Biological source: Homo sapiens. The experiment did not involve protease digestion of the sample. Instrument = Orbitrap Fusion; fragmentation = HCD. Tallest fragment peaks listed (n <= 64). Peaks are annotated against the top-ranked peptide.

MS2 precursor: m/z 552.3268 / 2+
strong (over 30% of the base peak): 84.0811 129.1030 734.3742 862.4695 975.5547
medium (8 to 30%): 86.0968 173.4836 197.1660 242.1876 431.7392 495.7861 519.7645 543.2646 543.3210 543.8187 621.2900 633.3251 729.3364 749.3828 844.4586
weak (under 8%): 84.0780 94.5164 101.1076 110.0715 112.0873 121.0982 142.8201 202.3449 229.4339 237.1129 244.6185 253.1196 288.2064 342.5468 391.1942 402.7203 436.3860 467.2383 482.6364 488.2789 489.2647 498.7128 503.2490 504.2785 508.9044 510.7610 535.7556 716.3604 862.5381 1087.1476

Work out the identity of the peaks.
288.21 [y2], 504.28 [y4], 633.33 [y5], 734.37 [y6], 862.47 [y7], 431.74 [y7²⁺], 975.55 [y8], 488.28 [y8²⁺], 242.19 [b2], 716.36 [y6-H2O], 844.46 [y7-H2O], 101.11 [a1], 543.32 [p-H2O²⁺], 543.82 [p-NH3²⁺], 84.08 [imm(K-NH3)], 86.10 [imm(L/I)], 112.09 [imm(R-NH3)]

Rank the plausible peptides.
KLKTESERL (0.99)

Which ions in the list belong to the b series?
b2.

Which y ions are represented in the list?
y2, y4, y5, y6, y7 and y8.